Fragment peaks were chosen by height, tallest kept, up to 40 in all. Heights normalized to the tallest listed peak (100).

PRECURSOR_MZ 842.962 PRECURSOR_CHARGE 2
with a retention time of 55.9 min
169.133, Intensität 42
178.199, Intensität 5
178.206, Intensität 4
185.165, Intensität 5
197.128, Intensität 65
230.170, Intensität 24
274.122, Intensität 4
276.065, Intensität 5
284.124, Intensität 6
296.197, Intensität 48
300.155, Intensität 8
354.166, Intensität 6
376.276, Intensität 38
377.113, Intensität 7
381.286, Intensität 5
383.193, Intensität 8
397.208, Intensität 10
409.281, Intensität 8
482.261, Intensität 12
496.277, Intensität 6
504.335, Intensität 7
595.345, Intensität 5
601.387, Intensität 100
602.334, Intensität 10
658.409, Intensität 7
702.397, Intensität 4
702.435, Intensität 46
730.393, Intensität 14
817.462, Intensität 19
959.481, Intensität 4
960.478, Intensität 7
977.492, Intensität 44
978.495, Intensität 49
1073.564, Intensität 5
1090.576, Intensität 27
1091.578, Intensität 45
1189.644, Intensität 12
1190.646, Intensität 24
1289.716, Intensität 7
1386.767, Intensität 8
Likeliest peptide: ADIPVVIC[Carbamidomethyl]DTPQK[TMT6plex], probability 0.99
Elemental formula: C71[13C]4H126N17[15N]O23S
Share of listed intensity explained: 76%
Bonds covered: 10 of 12
Observed mass: 1683.909 Da
Peak identities: y_1 = 376.276, y_2 = 504.335, y_3 = 601.387, y_4 = 702.435, y_5 = 817.462, y_6 = 977.492, y_7 = 1090.576, y_8 = 1189.644, b_3 = 300.155, b_4 = 397.208, b_5 = 496.277, b_6 = 595.345, y_6-H2O = 959.481, PV-CO internal = 169.133, PV internal = 197.128, IC[Carbamidomethyl] internal = 274.122, C[Carbamidomethyl]D internal = 276.065, PVV internal = 296.197, C[Carbamidomethyl]DT internal = 377.113, IPVV internal = 409.281, cleaved tag = 230.170, y_6 13C = 978.495

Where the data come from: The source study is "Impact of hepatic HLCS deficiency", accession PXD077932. Origin (species): Mus musculus. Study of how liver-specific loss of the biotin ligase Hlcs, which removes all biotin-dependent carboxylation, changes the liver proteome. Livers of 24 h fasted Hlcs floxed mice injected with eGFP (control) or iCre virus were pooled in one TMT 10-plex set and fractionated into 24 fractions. The sample: run type: fraction series; material: liver; genotype: Hlcs floxed; time: 24 h fasted; tmt mix: eGFP-injected control and iCre-injected Hlcs liver knockout; fraction: 20. Proteolysis: trypsin. Acquisition: HCD on Orbitrap Fusion Lumos.